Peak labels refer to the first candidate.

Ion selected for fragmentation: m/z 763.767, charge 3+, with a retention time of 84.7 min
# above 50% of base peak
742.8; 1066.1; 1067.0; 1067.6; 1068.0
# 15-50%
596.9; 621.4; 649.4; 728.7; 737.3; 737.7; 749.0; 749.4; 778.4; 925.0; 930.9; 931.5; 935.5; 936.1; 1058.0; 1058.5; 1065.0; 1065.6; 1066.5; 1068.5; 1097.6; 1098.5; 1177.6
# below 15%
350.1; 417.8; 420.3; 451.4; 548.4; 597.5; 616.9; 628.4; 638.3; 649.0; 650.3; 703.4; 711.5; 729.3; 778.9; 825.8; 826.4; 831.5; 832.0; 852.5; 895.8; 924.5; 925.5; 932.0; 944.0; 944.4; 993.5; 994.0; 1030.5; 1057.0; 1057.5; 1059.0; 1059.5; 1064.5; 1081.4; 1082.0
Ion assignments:
420.3	b_1+
596.9	b_8++
628.4	y_6+
638.3	b_3+
728.7	b_11-H2O++
729.3	y_7+
737.7	b_11++
826.4	y_16++
831.5	b_13++
852.5	b_5+
935.5	y_18++
944.4	b_16++
994.0	b_17++
1058.5	b_18++
1097.6	y_11+
1098.5	y_11+ isotope
Best match: (tmtpro)-DAFLTALRPALSTPGAVER (99%)
PTMs: a TMTpro tag on the N-terminus
Formula: C96[13C]7H170N26[15N]2O30
Explained intensity: 23%
Backbone bonds with an ion: 10 of 18
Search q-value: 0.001
Protein: Putative MerR-family transcriptional regulator (KY5_2353, A0A291Q6L6)
Location: 164-182
Protein's organism: Streptomyces formicae
Order not fixed by the main ion series: A2-F3, L4-T5, A6-R8, P9-L11, P14-A16

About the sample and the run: This one is from Streptomyces formicae. Experimental condition: material: whole-cell biomass; medium: SFM agar; time: 5 days growth. Digestion was done with trypsin. Instrument and fragmentation method: Orbitrap Eclipse, CID. MS2 resolution: low (0.5 m/z tolerance).